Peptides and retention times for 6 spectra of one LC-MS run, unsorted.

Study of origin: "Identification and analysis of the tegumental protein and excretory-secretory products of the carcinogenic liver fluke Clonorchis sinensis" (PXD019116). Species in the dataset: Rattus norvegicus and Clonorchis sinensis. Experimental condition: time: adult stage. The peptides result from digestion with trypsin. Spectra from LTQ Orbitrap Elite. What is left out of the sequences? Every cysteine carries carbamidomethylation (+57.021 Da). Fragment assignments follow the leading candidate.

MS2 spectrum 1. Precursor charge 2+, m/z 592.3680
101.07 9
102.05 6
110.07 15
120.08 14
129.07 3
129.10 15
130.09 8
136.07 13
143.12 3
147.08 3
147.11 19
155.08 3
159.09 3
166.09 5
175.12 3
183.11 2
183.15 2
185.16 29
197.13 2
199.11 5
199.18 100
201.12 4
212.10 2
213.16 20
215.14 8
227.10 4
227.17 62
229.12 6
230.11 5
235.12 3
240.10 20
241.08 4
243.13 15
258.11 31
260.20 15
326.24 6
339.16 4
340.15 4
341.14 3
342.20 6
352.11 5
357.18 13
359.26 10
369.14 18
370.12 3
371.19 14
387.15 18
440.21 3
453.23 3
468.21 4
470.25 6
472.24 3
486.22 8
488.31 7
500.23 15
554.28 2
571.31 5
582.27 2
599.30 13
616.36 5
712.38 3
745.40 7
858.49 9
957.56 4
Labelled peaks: {"y1": 147.11, "y2": 260.20, "y3": 359.26, "y4": 488.31, "y5": 616.36, "y6": 745.40, "y7": 858.49, "y8": 957.56, "b2": 227.17, "b3": 326.24, "y1-H2O": 129.10, "y1-NH3": 130.09, "a2": 199.18, "internal QEV-H2O": 339.16, "internal VLE": 342.20, "internal QEV": 357.18, "internal EQE-H2O": 369.14, "internal LEQ": 371.19, "internal EQE": 387.15, "internal EQEV": 486.22, "internal LEQE": 500.23, "imm Q": 101.07, "imm E": 102.05}
Suggested sequence: LLVLEQEVLK [99%]
RT: 29.3 min

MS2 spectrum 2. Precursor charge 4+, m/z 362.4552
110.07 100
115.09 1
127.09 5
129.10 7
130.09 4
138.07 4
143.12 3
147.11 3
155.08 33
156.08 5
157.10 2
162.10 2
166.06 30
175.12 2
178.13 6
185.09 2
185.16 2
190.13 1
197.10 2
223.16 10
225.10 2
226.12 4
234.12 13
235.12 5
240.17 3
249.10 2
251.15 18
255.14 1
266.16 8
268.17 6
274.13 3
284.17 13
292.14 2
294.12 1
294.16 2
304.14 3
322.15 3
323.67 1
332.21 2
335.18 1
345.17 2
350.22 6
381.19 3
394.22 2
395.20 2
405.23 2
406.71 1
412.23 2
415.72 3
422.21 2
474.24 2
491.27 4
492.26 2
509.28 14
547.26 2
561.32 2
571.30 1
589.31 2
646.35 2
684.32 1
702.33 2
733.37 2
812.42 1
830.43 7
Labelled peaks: {"y1": 147.11, "y2": 284.17, "y3": 412.23, "y4": 509.28, "y4++": 255.14, "y5": 646.35, "y5++": 323.67, "y6": 733.37, "y7": 830.43, "y7++": 415.72, "b3": 350.22, "y1-H2O": 129.10, "y1-NH3": 130.09, "y2-H2O": 266.16, "y3-H2O": 394.22, "y3-NH3": 395.20, "y4-H2O": 491.27, "y7-H2O": 812.42, "y7-H2O++": 406.71, "b3-H2O": 332.21, "a2": 185.16, "internal PG-CO": 127.09, "internal PG": 155.08, "internal PS-CO": 157.10, "internal PS": 185.09, "internal SH-CO": 197.10, "internal IH-CO": 223.16, "internal SH": 225.10, "internal PQ": 226.12, "internal HP": 235.12, "internal IH": 251.15, "internal PGL": 268.17, "internal HPG": 292.14, "internal PSH-H2O": 304.14, "internal PSH": 322.15, "internal IHPG": 405.23, "internal PSHPQ": 547.26, "internal PGLPSH": 589.31, "internal PSHPQH": 684.32, "imm H": 110.07}
Suggested sequence: VIHPGLPSHPQHK [99%]
RT: 8.1 min

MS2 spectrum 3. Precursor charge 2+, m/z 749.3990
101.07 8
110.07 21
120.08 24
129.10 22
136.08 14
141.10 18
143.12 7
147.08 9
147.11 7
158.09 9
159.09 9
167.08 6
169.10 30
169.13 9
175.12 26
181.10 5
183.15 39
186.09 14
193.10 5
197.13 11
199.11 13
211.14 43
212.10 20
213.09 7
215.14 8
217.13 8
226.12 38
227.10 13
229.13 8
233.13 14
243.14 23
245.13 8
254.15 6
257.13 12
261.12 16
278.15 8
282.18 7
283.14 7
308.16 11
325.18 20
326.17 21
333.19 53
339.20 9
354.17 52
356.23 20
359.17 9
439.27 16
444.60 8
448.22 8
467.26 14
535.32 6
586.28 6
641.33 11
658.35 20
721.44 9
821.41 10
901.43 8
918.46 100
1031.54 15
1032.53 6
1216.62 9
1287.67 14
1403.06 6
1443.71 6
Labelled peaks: {"y1": 175.12, "y3": 333.19, "y4": 448.22, "y6": 658.35, "y7": 821.41, "y8": 918.46, "y9": 1031.54, "y11": 1216.62, "y12": 1287.67, "b2": 211.14, "b3": 282.18, "b4": 339.20, "b5": 467.26, "y1-NH3": 158.09, "y2-NH3": 229.13, "y6-NH3": 641.33, "y8-NH3": 901.43, "a2": 183.15, "a5": 439.27, "internal PA-CO": 141.10, "internal PA": 169.10, "internal GQ": 186.09, "internal PAG": 226.12, "internal PY-CO": 233.13, "internal AGQ": 257.13, "internal PY": 261.12, "internal PLD": 326.17, "internal PAGQ": 354.17, "internal PYPLD": 586.28, "imm Q": 101.07, "imm Y": 136.08}
Suggested sequence: LPAGQLPYPLDSAR [90%]
RT: 26.0 min

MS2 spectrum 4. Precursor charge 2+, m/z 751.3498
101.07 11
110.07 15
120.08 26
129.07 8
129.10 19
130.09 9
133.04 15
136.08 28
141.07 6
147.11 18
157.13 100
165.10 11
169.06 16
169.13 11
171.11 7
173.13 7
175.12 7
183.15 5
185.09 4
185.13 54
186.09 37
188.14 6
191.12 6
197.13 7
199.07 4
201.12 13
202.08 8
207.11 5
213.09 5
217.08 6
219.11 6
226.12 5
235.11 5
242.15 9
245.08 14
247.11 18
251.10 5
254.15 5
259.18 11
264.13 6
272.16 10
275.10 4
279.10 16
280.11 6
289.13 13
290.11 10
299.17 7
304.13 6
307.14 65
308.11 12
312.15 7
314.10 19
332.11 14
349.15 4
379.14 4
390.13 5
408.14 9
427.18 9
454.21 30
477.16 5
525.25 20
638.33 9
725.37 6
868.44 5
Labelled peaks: {"y1": 147.11, "y2": 307.14, "y3": 454.21, "y4": 525.25, "y5": 638.33, "b2": 185.13, "b3": 242.15, "y1-H2O": 129.10, "y1-NH3": 130.09, "y2-H2O": 289.13, "y2-NH3": 290.11, "a2": 157.13, "internal LG": 171.11, "internal SL-CO": 173.13, "internal GQ": 186.09, "internal AF-CO": 191.12, "internal ES-H2O": 199.07, "internal SL": 201.12, "internal ES": 217.08, "internal AF": 219.11, "internal DE": 245.08, "internal YD-CO": 251.10, "internal SLA-H2O": 254.15, "internal SLA": 272.16, "internal YD": 279.10, "internal FC-CO": 280.11, "internal LGQ": 299.17, "internal FC": 308.11, "internal DES-H2O": 314.10, "internal DES": 332.11, "internal GQY": 349.15, "internal AFC": 379.14, "internal YDE-H2O": 390.13, "internal YDE": 408.14, "imm Q": 101.07, "imm F": 120.08, "imm C(cam)": 133.04, "imm Y": 136.08}
Suggested sequence: ALGQYDESLAFCK [99%]
RT: 23.6 min

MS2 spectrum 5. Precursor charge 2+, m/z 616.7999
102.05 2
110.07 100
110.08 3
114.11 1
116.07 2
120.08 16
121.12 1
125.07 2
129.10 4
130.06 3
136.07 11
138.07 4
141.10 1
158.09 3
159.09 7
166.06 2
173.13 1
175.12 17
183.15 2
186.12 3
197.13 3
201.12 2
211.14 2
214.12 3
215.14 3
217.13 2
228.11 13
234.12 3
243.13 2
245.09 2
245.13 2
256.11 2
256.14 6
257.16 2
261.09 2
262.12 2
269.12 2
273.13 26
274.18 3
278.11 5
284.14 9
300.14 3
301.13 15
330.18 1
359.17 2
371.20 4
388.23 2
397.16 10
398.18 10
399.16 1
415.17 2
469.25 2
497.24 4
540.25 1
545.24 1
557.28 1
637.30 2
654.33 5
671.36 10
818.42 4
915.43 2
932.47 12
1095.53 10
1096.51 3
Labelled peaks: {"y1": 175.12, "y2": 274.18, "y3": 388.23, "y5": 671.36, "y6": 818.42, "y7": 932.47, "y8": 1095.53, "b2": 301.13, "b3": 415.17, "y1-NH3": 158.09, "y2-NH3": 257.16, "y3-NH3": 371.20, "y4-NH3": 557.28, "y5-NH3": 654.33, "y7-NH3": 915.43, "b3-H2O": 397.16, "a2": 273.13, "internal NV-CO": 186.12, "internal NV": 214.12, "internal FP-CO": 217.13, "internal NF-CO": 234.12, "internal FP": 245.13, "internal PW-CO": 256.14, "internal NF": 262.12, "internal YN": 278.11, "internal PW": 284.14, "internal NFP": 359.17, "internal PWN": 398.18, "internal PWNV": 497.24, "imm H": 110.07, "imm F": 120.08, "imm Y": 136.07, "imm W": 159.09}
Suggested sequence: HYNFPWNVR [99%]
RT: 28.6 min

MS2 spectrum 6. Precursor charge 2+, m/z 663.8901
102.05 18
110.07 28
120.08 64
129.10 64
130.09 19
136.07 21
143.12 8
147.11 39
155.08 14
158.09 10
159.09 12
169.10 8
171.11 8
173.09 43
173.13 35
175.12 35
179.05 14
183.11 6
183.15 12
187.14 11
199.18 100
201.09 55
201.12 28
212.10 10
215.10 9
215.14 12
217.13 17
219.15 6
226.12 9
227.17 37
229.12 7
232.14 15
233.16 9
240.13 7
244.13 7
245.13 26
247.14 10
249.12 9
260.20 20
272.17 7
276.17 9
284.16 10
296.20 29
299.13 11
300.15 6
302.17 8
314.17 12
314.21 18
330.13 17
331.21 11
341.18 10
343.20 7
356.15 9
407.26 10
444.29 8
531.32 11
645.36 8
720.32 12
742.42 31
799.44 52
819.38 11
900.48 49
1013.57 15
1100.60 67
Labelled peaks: {"y1": 175.12, "y2": 232.14, "y3": 331.21, "y4": 444.29, "y5": 531.32, "y6": 645.36, "y7": 742.42, "y8": 799.44, "y9": 900.48, "y10": 1013.57, "y11": 1100.60, "b2": 227.17, "b3": 314.21, "y1-NH3": 158.09, "b3-H2O": 296.20, "a2": 199.18, "internal SLT-H2O": 284.16, "internal PNS": 299.13, "internal SLT": 302.17, "internal GPNS": 356.15}
Suggested sequence: IISLTGPNSIVGR [99%]
RT: 24.7 min